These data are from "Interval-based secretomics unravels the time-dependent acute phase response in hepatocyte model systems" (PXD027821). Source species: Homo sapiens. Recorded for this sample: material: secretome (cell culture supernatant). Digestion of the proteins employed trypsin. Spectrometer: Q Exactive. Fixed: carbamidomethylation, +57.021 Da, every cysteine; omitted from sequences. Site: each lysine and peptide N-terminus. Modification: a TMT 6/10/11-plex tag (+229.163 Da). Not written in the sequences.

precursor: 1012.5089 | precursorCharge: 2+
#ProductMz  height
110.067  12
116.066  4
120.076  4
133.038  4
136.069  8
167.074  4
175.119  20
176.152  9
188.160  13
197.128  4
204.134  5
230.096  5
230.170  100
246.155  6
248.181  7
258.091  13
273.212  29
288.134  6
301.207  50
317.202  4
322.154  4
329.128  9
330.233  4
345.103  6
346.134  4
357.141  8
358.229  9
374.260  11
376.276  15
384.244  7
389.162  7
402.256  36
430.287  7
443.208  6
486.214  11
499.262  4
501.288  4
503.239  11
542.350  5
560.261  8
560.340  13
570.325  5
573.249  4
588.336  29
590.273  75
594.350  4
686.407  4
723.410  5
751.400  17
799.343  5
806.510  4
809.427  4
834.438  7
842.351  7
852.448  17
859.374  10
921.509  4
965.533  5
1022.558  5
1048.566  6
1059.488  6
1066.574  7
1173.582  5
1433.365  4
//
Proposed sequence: ATWYTLTVPGDSPCAR, 99%
Mods: only the fixed ones
Mass error: -0.2 ppm
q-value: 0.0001
Protein match: Rab9 effector protein with kelch motifs (RABEPK, Q7Z6M1)
Location: 16-31
Peak labels:
y1	175.12
y2	246.16
y4	503.24
y5	590.27
y8	859.37
y10	1059.49
b1	301.21
b2	402.26
b3	588.34
b4	751.40
b5	852.45
b6	965.53
b7	1066.57
y3-NH3	389.16
y4-NH3	486.21
y5-NH3	573.25
y8-NH3	842.35
b2-H2O	384.24
b3-H2O	570.33
b5-H2O	834.44
b7-H2O	1048.57
a1	273.21
a2	374.26
a3	560.34
internal-VP	197.13
internal-PC-CO	230.10
internal-PC	258.09
internal-TW	288.13
internal-PCA	329.13
internal-PGDS	357.14
cleaved tag	230.17